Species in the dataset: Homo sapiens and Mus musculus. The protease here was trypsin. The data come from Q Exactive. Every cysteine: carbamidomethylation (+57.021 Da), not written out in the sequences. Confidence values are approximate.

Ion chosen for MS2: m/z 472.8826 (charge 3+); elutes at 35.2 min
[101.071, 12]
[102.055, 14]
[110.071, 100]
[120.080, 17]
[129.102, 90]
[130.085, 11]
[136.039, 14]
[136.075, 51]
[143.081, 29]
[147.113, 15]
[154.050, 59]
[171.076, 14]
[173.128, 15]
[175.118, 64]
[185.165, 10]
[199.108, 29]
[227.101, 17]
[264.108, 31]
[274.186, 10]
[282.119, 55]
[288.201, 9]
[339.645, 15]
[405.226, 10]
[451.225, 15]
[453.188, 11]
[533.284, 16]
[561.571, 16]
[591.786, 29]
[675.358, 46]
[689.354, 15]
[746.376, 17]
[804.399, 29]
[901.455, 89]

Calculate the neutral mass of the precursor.
A neutral mass of 1415.626 Da follows from (m/z − 1.00728) × 3.

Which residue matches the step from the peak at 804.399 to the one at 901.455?
The interval measures 97.056 and matches proline (P), residue mass 97.053.

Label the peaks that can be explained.
175.118: y1
274.186: y2
405.226: y3
533.284: y4
675.358: y6
804.399: y7
901.455: y8
451.225: y8^2+
591.786: y11^2+
171.076: b2-CH4SO
143.081: int(AA)
199.108: int(PE-CO)
227.101: int(PE)
264.108: int(SGH-H2O)
282.119: int(SGH)
101.071: immonium Q
102.055: immonium E
110.071: immonium H

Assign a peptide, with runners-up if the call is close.
SM[+15.9949]SGHPEAAQMVR 0.99

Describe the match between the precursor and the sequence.
Theory gives m/z 472.8835; the error is then -1.8 ppm.

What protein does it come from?
Cytoskeleton-associated protein 5 (CKAP5, Q14008, Homo sapiens), residues 1469 to 1481.